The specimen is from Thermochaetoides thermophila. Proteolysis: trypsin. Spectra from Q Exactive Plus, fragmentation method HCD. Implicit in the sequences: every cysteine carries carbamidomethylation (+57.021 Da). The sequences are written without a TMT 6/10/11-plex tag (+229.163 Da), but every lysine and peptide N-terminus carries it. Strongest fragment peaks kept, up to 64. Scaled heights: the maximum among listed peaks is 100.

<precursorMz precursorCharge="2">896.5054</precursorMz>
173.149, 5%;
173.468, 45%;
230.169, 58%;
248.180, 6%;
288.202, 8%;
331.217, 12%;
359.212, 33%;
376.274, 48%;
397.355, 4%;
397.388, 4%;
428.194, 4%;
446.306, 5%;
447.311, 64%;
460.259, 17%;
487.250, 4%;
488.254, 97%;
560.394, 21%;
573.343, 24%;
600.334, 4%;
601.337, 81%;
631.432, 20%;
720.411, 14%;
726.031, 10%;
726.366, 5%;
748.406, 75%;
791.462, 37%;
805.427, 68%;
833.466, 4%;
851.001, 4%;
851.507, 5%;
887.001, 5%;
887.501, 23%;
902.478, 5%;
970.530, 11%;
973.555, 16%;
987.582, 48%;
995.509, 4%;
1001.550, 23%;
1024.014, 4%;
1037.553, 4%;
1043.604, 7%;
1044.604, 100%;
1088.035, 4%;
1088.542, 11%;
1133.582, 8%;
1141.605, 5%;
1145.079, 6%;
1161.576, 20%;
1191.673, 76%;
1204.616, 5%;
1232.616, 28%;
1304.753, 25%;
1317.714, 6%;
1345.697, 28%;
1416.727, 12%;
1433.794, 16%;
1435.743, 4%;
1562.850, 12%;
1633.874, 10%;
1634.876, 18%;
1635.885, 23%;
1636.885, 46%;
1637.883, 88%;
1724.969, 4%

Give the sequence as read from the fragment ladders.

The precursor sits at m/z 896.5054 with charge 2+, so the neutral mass is 1790.996 Da.

Reading the y ions from the C-terminus, with water plus a proton (19.018) as the start:
y1 376.274: +357.256 = K(+229.16)
y2 447.311: +71.037 = A
y3 560.394: +113.083 = L/I
y4 631.432: +71.038 = A
y5 791.462: +160.030 = C(+57.02)
y7 987.582: +196.120 = a mass that would fit P + V
y8 1044.604: +57.022 = G
y9 1191.673: +147.069 = F
y10 1304.753: +113.080 = L/I
y11 1433.794: +129.041 = E
Going from the last y ion to the whole peptide (MH+): 358.21 = E with the terminal +229.16

We read the b series from the N-terminus, starting from a proton (1.007):
b1 359.212: +358.205 = E with the terminal +229.16
b2 488.254: +129.042 = E
b3 601.337: +113.083 = L/I
b4 748.406: +147.069 = F
b5 805.427: +57.021 = G
b6 902.478: +97.051 = P
b7 1001.550: +99.072 = V
b8 1161.576: +160.026 = C(+57.02)
b9 1232.616: +71.040 = A
b10 1345.697: +113.081 = L/I
b11 1416.727: +71.030 = A
Mass difference, last b ion to MH+ minus H2O: 357.27 = K(+229.16)

This spectrum was matched to EEIFGPVCAIAK, which has a computed mass of 1791.001 Da. These steps cannot tell L from I.

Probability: 99%
Assigned peaks:
y(8)	1044.60
b(2)	488.25
b(3)	601.34
y(9)	1191.67
b(4)	748.41
b(5)	805.43
y(2)	447.31
whole tag	230.17
y(7)	987.58
y(1)	376.27
y(5)	791.46
b(1)	359.21
b(9)	1232.62
b(10)	1345.70
y(10)	1304.75
a(3)	573.34
b(7)	1001.55
p-H2O²⁺	887.50
y(3)	560.39
y(4)	631.43
b(8)	1161.58
a(2)	460.26
a(7)	973.56
y(11)	1433.79
a(4)	720.41
b(11)	1416.73
a(1)	331.22
a(8)	1133.58
a(9)	1204.62
b(6)	902.48
internal PVCA	428.19